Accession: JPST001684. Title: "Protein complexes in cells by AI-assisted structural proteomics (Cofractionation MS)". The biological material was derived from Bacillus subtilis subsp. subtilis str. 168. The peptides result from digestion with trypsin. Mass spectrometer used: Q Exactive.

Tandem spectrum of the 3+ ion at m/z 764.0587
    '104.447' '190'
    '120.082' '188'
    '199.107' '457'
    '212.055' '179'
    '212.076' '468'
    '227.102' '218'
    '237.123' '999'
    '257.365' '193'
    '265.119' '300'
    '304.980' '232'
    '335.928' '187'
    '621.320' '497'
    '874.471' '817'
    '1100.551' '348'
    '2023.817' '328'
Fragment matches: 621.320 = y5, 874.471 = y8, 1100.551 = y10, 265.119 = b2, 237.123 = a2, 199.107 = int(PE-CO), 227.102 = int(PE), 120.082 = imm(F)
Top hit: TYEAIVKGDNVPEPGVPE[Methyl]SFK, outside chance